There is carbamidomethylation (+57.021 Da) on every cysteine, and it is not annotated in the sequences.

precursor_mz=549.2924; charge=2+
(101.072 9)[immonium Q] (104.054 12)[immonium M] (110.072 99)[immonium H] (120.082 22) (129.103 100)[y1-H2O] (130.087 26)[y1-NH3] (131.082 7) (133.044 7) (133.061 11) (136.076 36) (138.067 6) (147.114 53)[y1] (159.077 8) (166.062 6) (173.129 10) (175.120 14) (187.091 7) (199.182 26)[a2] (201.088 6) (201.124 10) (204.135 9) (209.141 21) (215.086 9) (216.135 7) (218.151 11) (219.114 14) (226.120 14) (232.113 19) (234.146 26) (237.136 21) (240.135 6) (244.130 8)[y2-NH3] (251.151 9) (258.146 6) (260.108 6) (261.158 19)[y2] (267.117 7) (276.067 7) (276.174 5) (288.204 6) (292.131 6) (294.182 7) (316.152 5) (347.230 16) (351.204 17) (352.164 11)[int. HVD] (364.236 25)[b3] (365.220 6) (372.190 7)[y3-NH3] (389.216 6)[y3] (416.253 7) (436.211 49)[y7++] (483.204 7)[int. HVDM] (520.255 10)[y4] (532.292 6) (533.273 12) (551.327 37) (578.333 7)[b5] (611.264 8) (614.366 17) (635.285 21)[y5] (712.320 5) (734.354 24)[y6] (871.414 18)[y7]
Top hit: IIHVDMQNK (prob. 90%)
Chemical formula: C47H80N14O14S
Theoretical neutral mass: 1096.5699 Da
Share of listed intensity explained: 52%
Bond coverage: 7 of 8
Protein: Protein transport protein SEC61 subunit alpha (SEC61, Q9P8E3)
Taxon: Candida albicans

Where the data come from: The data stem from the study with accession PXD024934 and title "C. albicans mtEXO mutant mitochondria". Sample: Candida albicans. Recorded for this sample: material: isolated mitochondria; extract: FASP trypsin digest. Proteins were digested with trypsin. Note that the data were acquired on LTQ Orbitrap Elite with HCD fragmentation.